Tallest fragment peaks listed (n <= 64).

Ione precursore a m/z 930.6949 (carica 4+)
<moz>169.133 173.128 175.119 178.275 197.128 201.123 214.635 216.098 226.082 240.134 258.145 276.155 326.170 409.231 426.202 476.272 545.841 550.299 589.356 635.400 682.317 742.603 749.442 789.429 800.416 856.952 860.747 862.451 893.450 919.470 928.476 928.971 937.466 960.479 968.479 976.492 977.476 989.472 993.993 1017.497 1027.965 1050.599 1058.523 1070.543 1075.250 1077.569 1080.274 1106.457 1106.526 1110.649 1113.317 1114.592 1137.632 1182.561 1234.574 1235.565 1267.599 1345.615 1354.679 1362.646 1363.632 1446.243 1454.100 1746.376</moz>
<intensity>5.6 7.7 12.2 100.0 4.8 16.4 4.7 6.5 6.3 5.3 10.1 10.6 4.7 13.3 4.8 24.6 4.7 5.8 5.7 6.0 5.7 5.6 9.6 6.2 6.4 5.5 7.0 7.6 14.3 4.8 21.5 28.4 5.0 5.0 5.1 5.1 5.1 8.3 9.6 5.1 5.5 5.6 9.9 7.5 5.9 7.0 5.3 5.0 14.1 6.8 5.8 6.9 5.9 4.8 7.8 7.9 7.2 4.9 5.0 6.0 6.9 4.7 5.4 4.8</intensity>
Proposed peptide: DISIANHVINIHTGNANAMQNQQEEN[Deamidated]GSEISIEK
Confidence in the match: 80%
Not ruled out: DISIANHVINIHTGNAN[Deamidated]AMQNQQEENGSEISIEK (prob. 5%); other (prob. 15%)
Organism: Saccharomyces cerevisiae
Interpreted peaks, taking the likeliest candidate: 201.123 a2; 258.145 y2-H2O; 276.155 y2; 476.272 y4; 589.356 y5; 682.317 y12²⁺; 800.416 b15²⁺; 862.451 y8; 919.470 b18-H2O²⁺; 928.476 b18²⁺; 928.971 b18²⁺ iso1; 977.476 y9; 993.993 b19²⁺; 1077.569 b10; 1106.526 y10; 1235.565 y11; 1345.615 y12-H2O; 1363.632 y12

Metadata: Material from Saccharomyces cerevisiae was analysed. Sample conditions: run type: fraction series; material: purified MCM2-7 double hexamer-Sld3/Sld7 protein complex; treatment: BS3 crosslinking; dose: 5 mM BS3; extract: tryptic peptides, size exclusion enriched crosslinked peptides; fraction: SEC fraction 5. Enzyme used for proteolysis: trypsin. The measurements were made on Orbitrap Fusion Lumos.